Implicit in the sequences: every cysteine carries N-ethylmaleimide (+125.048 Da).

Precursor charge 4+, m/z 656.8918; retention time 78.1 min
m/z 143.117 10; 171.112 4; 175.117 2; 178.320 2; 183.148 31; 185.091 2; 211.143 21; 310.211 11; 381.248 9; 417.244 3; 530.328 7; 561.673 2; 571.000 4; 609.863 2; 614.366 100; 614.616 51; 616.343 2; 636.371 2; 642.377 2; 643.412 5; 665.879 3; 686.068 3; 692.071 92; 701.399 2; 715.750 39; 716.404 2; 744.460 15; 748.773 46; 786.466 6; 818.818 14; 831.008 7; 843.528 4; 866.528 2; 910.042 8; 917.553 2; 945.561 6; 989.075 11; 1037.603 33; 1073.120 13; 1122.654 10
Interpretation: AVPIVAPSASAPRPKPELVTILLER
Conf.: 99%
Other contenders: none
Formula: C120H206N32O33; Calculated mass: 2623.5425 Da; Intensity explained: 95%; Neutral mass: 2623.538 Da; Residues whose order the peaks leave open: A1-V2, P12-L18, L23-E24
Marked peaks:
* 614.366 = y23^4
* 692.071 = y19^3
* 614.616 = y23^4 13C
* 748.773 = y21^3
* 715.750 = y20^3
* 1037.603 = y19^2
* 183.148 = internal PI-CO
* 211.143 = internal PI
* 744.460 = y6
* 818.818 = y23^3
* 1073.120 = y20^2
* 310.211 = internal VPI
* 989.075 = y18^2
* 1122.654 = y21^2
* 143.117 = a2
* 381.248 = b4
* 910.042 = y16^2
* 831.008 = y14^2
* 530.328 = y4
* 945.561 = y17^2
* 786.466 = y22^3
* 643.412 = y5
* 171.112 = b2
* 843.528 = y7
* 417.244 = y3
* 866.528 = y15^2
* 185.091 = internal PS
* 175.117 = y1

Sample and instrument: The study's record names Yarrowia lipolytica and Rhodotorula toruloides. Recorded for this sample: strain: IFO0880; material: cells; method: label-free data-dependent acquisition, Orbitrap Fusion Lumos. Peptides were generated by digestion with trypsin. Fragmentation method: HCD.